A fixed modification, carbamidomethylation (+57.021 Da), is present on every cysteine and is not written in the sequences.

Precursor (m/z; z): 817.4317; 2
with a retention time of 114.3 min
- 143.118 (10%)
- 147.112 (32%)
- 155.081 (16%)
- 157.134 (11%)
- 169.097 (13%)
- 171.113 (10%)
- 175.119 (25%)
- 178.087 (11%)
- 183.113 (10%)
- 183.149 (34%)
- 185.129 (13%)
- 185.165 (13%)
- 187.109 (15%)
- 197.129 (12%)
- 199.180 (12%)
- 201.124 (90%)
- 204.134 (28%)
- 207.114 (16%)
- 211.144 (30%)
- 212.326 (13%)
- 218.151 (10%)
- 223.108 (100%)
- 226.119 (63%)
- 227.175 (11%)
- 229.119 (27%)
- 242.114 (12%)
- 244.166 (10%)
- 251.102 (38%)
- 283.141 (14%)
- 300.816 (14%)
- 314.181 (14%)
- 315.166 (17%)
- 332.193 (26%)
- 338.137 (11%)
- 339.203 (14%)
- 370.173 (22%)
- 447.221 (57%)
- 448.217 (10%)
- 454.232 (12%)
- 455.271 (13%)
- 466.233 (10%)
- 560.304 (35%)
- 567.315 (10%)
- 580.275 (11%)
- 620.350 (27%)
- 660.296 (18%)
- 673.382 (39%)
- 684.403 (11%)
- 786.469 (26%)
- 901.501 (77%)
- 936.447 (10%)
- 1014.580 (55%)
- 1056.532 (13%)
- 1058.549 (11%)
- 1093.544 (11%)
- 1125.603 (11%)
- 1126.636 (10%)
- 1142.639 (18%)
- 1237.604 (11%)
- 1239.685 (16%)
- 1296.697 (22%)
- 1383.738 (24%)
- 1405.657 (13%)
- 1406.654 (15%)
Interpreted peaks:
y1 +K	147.112
y2 +G	204.134
y3 +Q	332.193
y4 +D	447.221
y5 +I	560.304
y6 +L	673.382
y7 +I	786.469
y8 +D	901.501
y9 +I	1014.580
y10 +Q	1142.639
y11 +P	1239.685
y11++	620.350
y12 +G	1296.697
y13 +S	1383.738
b2 +SY	251.102
b3 +S	338.137
y2-NH3	187.109
y3-H2O	314.181
y3-NH3	315.166
y10-NH3	1125.603
b10-H2O	1056.532
a2	223.108
int(GP)	155.081
int(IL-CO)	199.180
int(ID-CO)	201.124
int(PQ)	226.119
int(IL)	227.175
int(ID)	229.119
int(SGP)	242.114
int(GPQ)	283.141
int(PQI)	339.203
int(SGPQ)	370.173
int(PQID)	454.232
int(PQIDI)	567.315
Possible identities: {"SYSGPQIDILIDQGK": "good, 90%"}
Mods: none
Elemental formula: C72H116N18O25
Precursor mass error: +7.9 ppm
Matched intensity: 71%
Bond coverage: 13 of 14
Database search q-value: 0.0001
Species: Rattus norvegicus
Precursor neutral mass: 1632.849 Da

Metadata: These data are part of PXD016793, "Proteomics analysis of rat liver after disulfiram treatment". The sample originates from Rattus norvegicus. Conditions of this sample: strain: Sprague-Dawley; material: liver; treatment: disulfiram; dose: 100 mg/kg body weight; medium: standard diet; time: 12 weeks. Peptides were generated by digestion with trypsin. Instrument: Q Exactive (fragmentation by HCD).